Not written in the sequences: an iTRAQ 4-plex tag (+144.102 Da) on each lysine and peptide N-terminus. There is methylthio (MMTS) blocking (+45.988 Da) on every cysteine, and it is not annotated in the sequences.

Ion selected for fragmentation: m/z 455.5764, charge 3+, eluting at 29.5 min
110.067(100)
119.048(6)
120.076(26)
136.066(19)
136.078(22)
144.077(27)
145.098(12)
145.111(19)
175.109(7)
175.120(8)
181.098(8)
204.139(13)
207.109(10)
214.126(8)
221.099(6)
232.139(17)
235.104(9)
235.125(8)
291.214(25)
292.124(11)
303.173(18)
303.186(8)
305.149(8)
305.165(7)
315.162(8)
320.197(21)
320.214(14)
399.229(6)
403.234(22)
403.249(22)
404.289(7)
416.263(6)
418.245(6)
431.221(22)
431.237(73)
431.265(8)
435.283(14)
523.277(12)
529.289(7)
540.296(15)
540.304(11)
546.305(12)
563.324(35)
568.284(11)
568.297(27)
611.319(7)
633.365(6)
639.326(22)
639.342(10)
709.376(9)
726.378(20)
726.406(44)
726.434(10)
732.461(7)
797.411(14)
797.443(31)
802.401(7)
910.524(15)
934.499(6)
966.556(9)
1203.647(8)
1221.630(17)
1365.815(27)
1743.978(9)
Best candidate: SAQHAYQLFR (secure, 99%)
Theoretical neutral mass: 1363.7119 Da
Precursor mass error: -3.3 ppm
Cleavages seen: 7 of 9
Protein match: Serine protease SPPA, chloroplastic (SPPA, Q9C9C0)
Position in protein: 533-542
Species: Arabidopsis thaliana
Precursor neutral mass: 1363.707 Da
Ion assignments:
136.078  Y immonium
145.111  intact tag
175.120  y1
232.139  b1
303.173  b2
305.165  y2-NH3
403.249  a3
418.245  y3-NH3
431.237  b3
540.304  a4
546.305  y4-NH3
563.324  y4
568.297  b4
639.326  b5
709.376  y5-NH3
726.406  y5
797.443  y6
802.401  b6
934.499  y7

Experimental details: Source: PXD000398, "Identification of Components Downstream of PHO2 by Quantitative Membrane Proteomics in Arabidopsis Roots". Organism of origin: Arabidopsis thaliana. Recorded for this sample: material: root; fraction: SCX fraction 48. Proteolytic enzyme: trypsin. The data come from TripleTOF 5600.